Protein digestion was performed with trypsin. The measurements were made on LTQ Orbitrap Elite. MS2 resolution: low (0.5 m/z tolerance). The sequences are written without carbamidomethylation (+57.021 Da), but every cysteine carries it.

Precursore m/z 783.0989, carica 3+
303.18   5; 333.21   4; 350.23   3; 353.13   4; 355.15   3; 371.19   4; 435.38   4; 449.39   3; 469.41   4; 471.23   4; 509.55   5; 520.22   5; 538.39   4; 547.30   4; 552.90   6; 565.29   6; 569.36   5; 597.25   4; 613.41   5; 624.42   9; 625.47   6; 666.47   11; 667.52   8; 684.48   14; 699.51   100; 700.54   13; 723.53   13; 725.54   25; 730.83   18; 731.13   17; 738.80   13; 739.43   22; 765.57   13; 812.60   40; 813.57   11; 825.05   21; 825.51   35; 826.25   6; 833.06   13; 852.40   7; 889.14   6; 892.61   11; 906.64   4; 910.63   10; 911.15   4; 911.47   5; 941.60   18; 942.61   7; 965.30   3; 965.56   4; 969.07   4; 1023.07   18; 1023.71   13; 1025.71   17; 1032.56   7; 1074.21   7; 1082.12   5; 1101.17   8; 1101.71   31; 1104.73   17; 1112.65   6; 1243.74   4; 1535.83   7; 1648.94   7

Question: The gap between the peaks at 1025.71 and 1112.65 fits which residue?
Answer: Measured gap 86.94 versus residue mass 87.03: a match to serine (S).

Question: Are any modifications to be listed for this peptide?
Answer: No.

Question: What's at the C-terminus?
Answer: K, lysine.

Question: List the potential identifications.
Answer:
  SILEQILLDSMYELPSLVGVK (prob. 0.99)

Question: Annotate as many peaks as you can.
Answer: 303.18 y3, 350.23 y7++, 552.90 y10++, 613.41 b11-H2O++, 666.47 b6-H2O, 684.48 b6, 699.51 y7, 700.54 y7 13C, 812.60 y8, 813.57 y8 13C, 825.05 b14++, 889.14 y16++, 892.61 b8-H2O, 910.63 b8, 941.60 y9, 942.61 y9 13C, 1023.07 b18++, 1025.71 b9, 1074.21 y19++, 1101.17 b20++, 1104.73 y10, 1112.65 b10, 1243.74 b11, 1535.83 b13, 1648.94 b14

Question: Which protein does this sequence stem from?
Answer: ATP-dependent Clp protease ATP-binding subunit ClpX (clpX, A0A1E7YN30), residues 376 to 396.

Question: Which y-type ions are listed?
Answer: y3, y7, y8, y9, y10, y16 and y19.